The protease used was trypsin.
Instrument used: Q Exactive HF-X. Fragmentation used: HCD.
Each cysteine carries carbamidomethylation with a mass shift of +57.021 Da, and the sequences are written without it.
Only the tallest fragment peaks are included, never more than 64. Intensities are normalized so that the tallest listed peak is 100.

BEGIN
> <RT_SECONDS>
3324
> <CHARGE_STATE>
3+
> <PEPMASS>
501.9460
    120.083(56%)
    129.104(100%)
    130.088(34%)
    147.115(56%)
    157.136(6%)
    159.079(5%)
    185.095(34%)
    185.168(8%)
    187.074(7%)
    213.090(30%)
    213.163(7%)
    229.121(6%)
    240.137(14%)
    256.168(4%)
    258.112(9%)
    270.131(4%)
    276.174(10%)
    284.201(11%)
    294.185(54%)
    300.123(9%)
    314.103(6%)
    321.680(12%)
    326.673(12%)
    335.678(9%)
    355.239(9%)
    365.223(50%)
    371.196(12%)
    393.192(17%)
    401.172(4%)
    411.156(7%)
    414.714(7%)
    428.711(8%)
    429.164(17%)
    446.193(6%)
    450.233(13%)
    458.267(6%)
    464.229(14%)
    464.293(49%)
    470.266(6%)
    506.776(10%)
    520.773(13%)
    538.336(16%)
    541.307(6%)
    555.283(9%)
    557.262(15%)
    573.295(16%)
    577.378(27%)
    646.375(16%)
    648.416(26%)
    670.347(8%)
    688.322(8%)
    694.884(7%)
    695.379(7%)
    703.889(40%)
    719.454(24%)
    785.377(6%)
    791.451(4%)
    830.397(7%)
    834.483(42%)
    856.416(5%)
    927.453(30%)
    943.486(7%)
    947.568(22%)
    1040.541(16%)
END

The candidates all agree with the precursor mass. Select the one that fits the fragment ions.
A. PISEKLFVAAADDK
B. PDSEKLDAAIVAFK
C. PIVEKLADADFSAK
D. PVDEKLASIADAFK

Answer B: PDSEKLDAAIVAFK. The b and y ion matches total 2 for A, 26 for B, 2 for C and 4 for D.

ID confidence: 0.99
Matched peaks: y(1) = 147.115, y(2) = 294.185, y(3) = 365.223, y(4) = 464.293, y(5) = 577.378, y(6) = 648.416, y(7) = 719.454, y(8) = 834.483, y(9) = 947.568, y(10) 2+ = 538.336, y(12) 2+ = 646.375, y(13) 2+ = 703.889, b(2) = 213.090, b(3) = 300.123, b(4) = 429.164, b(5) = 557.262, b(6) = 670.347, b(6) 2+ = 335.678, b(7) = 785.377, b(7) 2+ = 393.192, b(8) = 856.416, b(8) 2+ = 428.711, b(9) = 927.453, b(9) 2+ = 464.229, b(10) = 1040.541, b(10) 2+ = 520.773, y(1)-H2O = 129.104, y(1)-NH3 = 130.088, y(2)-H2O = 276.174, y(13)-H2O 2+ = 694.884, y(13)-NH3 2+ = 695.379, b(4)-H2O = 411.156, b(5)-H2O 2+ = 270.131, b(6)-H2O 2+ = 326.673, a(2) = 185.095, a(4) = 401.172, internal-DA-CO = 159.079, internal-IV-CO = 185.168, internal-DA = 187.074, internal-IV = 213.163, internal-LD = 229.121, internal-AAI = 256.168, internal-DAA = 258.112, internal-AIV = 284.201, internal-AAIV = 355.239, internal-LDAA = 371.196, internal-SEKL = 458.267, imm(F) = 120.083